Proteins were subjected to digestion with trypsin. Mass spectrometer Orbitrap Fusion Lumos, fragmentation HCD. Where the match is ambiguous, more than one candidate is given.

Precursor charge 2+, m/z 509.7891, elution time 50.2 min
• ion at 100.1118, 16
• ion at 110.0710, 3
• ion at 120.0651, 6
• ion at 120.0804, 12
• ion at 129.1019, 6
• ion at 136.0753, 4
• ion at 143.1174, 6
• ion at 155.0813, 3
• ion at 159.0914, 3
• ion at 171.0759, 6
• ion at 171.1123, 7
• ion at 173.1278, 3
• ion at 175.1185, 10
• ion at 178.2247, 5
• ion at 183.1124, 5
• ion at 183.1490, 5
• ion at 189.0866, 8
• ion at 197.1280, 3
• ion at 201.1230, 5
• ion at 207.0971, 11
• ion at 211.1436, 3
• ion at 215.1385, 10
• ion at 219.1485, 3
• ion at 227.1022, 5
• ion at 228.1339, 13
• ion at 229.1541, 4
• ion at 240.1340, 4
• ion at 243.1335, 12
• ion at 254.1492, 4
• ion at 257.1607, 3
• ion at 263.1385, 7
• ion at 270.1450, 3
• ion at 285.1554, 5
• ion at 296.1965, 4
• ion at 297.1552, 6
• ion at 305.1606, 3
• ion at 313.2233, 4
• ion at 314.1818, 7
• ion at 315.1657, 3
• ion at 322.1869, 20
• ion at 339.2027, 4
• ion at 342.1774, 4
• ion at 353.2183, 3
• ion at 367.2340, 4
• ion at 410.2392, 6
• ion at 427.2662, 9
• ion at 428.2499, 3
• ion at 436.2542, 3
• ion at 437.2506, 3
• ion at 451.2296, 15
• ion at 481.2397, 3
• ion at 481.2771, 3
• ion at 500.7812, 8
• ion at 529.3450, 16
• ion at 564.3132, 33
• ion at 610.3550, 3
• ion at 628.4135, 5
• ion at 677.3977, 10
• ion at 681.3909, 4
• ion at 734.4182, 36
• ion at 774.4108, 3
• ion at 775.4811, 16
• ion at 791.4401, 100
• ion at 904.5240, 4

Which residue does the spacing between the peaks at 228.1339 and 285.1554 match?
The observed gap, 57.0215, agrees with the residue mass of glycine (G), 57.0215.

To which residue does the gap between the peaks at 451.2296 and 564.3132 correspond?
For a gap of 113.0836, the match is leucine or isoleucine (L/I), with residue mass 113.0841.

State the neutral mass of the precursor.
It is 1017.564 Da, since (m/z − 1.00728) × 2 gives that value.

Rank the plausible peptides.
GGLGGLLEFR (prob. 0.99)

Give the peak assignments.
120.0804 is imm. F; 143.1174 is internal GL-CO; 171.1123 is internal GL; 175.1185 is y_1; 215.1385 is internal LE-CO; 228.1339 is b_3; 243.1335 is internal LE; 257.1607 is a_4; 285.1554 is b_4; 305.1606 is y_2-NH3; 314.1818 is a_5; 322.1869 is y_2; 339.2027 is y_5 2+; 342.1774 is b_5; 437.2506 is b_6-H2O; 451.2296 is y_3; 481.2771 is y_9 2+; 500.7812 is parent-H2O 2+; 564.3132 is y_4; 677.3977 is y_5; 734.4182 is y_6; 774.4108 is y_7-NH3; 791.4401 is y_7; 904.5240 is y_8

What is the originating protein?
Bile acid-CoA:amino acid N-acyltransferase (BAAT, Q14032), residues 168 to 177.

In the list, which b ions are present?
b3, b4 and b5.

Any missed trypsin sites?
There are none.